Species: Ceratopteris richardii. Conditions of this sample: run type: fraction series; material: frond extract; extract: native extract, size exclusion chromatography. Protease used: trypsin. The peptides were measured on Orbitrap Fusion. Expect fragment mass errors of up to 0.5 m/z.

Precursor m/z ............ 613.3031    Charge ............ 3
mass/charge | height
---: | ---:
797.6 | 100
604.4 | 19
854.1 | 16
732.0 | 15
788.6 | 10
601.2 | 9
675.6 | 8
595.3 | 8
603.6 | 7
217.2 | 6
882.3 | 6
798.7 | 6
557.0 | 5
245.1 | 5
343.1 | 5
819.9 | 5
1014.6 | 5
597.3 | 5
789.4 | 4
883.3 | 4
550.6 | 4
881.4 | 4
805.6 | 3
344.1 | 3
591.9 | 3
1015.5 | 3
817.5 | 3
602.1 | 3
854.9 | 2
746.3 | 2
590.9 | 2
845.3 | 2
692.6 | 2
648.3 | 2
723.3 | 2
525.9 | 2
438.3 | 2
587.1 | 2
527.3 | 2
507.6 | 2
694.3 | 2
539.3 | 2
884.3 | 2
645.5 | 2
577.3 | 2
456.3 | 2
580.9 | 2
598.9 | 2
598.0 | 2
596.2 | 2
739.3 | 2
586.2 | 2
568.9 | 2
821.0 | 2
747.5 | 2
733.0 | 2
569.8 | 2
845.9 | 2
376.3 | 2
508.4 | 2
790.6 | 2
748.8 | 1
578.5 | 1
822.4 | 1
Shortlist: {"MLMLRPADGNETAGAYK": "firm, 99%"}
Modifications: none
Precursor mass error: +0.7 ppm
Cleavages seen: 6 of 16
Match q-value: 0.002
Protein: transketolase (KP509_07G039000, A0A8T2UDM8)
Residues: 570-586
Organism: Ceratopteris richardii
Specificity: one end was not made by the enzyme
Residues the ladder does not order: P6-A13, G14-K17
Labelled peaks:
- 797.6: y15^2
- 854.1: y16^2
- 732.0: y14^2
- 788.6: y15-H2O^2
- 675.6: y13^2
- 217.2: a2
- 245.1: b2
- 597.3: y12^2
- 438.3: y4